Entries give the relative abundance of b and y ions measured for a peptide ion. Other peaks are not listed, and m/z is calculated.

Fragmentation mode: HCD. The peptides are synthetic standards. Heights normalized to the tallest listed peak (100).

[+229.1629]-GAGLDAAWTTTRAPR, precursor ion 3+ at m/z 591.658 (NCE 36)
175.119	27	y1
250.159	2	y4++
272.172	8	y2
287.192	3	b1
300.682	2	y5++
343.209	9	y3
351.206	3	y6++
358.229	5	b2
401.730	3	y7++
415.250	8	b3
494.770	6	y8++
528.334	9	b4
530.288	3	y9++
565.807	81	y10++
600.358	3	y5
623.320	3	y11++
643.361	78	b5
679.862	2	y12++
701.405	5	y6
708.373	9	y13++
714.398	38	b6
715.883	9	b12++
743.892	5	y14++
751.402	5	b13++
785.435	100	b7
799.928	19	b14++
802.453	9	y7
971.515	23	b8
988.532	3	y8
1072.562	2	b9

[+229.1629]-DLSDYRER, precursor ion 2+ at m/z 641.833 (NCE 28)
175.119	50	y1
345.197	25	b1
469.738	50	y7++
554.777	25	b7++
623.326	75	y4
660.340	100	b4
1108.547	25	b7

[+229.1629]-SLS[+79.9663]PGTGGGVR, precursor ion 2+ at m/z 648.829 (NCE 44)
175.119	100	y1
274.187	5	y2
317.202	88	b1
388.230	5	y4
430.286	28	b2
445.252	15	y5
546.299	9	y6
603.321	7	y7
700.374	56	y8

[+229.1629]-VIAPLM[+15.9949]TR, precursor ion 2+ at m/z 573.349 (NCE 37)
175.119	76	y1
276.167	14	y2
329.239	52	b1
442.323	40	b2
513.360	100	b3
610.413	8	b4
633.339	6	y5
704.376	10	y6
723.497	52	b5
817.460	15	y7
870.532	4	b6
971.580	10	b7

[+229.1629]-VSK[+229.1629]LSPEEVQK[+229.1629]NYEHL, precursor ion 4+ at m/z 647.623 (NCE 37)
132.102	8	y1
269.161	93	y2
329.239	13	b1
387.268	13	b3++
398.203	8	y3
416.271	2	b2
443.810	26	b4++
487.326	83	b5++
516.787	3	y6++
600.374	60	b7++
630.351	7	y8++
638.394	45	b11+++
664.895	92	b8++
676.408	58	b12+++
714.429	23	b9++
730.763	33	b13+++
773.777	100	b14+++
778.458	11	b10++
973.645	3	b5

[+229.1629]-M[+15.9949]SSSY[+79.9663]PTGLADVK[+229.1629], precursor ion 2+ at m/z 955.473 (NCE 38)
376.276	60	y1
377.206	13	b1
464.238	5	b2
475.344	100	y2
515.311	2	y8++
551.270	4	b3
590.371	20	y3
638.302	5	b4
661.408	20	y4
774.492	6	y5
831.514	17	y6
881.331	4	b5
932.561	4	y7
1029.614	42	y8
1272.644	4	y9
1359.676	6	y10
1446.708	6	y11
1533.740	3	y12

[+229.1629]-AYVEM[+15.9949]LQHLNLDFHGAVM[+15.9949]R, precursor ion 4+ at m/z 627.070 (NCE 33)
175.119	16	y1
301.207	9	b1
343.674	56	y6++
417.208	100	y7++
464.271	11	b2
492.260	11	y4
549.281	87	y5
563.339	27	b3
588.285	7	y10++
609.313	24	b8++
644.827	13	y11++
653.000	9	b14+++
665.855	18	b9++
672.007	9	b15+++
686.340	7	y6
692.382	36	b4
713.356	33	y12++
722.876	16	b10++
728.708	4	b17+++
779.418	13	b11++
833.409	7	y7
836.932	98	b12++
839.417	18	b5
910.466	20	b13++
952.501	7	b6
1080.560	11	b7

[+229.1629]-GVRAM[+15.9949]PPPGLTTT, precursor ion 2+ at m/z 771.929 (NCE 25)
120.066	2	y1
221.113	13	y2
287.192	1	b1
322.161	8	y3
386.260	3	b2
429.247	2	b6++
435.245	1	y4
477.773	6	b7++
526.300	4	b8++
542.361	2	b3
554.810	6	b9++
589.319	7	y6
611.352	44	b10++
613.398	2	b4
661.876	75	b11++
686.372	10	y7
712.400	100	b12++
760.434	40	b5
783.425	46	y8
857.486	5	b6
930.460	1	y9
954.539	2	b7
1108.614	4	b9
1221.698	17	b10
1322.745	10	b11

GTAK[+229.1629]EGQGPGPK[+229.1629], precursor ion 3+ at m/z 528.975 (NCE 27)
237.168	8	y2++
265.679	8	y3++
314.205	100	y4++
342.716	92	y5++
358.711	7	b5++
387.221	7	b6++
406.745	14	y6++
435.256	7	y7++
451.251	26	b7++
473.328	68	y2
479.761	29	b8++
528.288	51	b9++
530.350	36	y3
556.799	22	b10++
587.371	9	b4
627.403	75	y4
684.424	84	y5
716.414	18	b5
773.435	18	b6
869.504	8	y7
901.494	56	b7
958.516	41	b8

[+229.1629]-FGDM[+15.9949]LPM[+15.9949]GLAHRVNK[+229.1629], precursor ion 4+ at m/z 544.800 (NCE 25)
375.235	1	y8+++
441.777	3	y5++
456.597	100	y10+++
477.296	7	y6++
494.292	4	y11+++
533.838	3	y7++
549.287	11	b3
562.349	22	y8++
635.866	14	y9++
684.393	90	y10++
696.322	41	b4
740.935	2	y11++
809.406	36	b5

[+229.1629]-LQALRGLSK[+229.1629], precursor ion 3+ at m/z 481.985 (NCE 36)
232.158	4	y2++
288.700	2	y3++
343.254	30	b1
376.276	35	y1
395.261	6	y5++
406.271	44	b5++
434.782	8	b6++
451.803	6	y6++
463.308	100	y2
471.313	48	b2
487.321	11	y7++
491.324	4	b7++
534.840	9	b8++
542.350	80	b3
551.351	36	y8++
576.392	18	y3
633.413	77	y4
655.434	25	b4
811.535	1	b5
1068.673	1	b8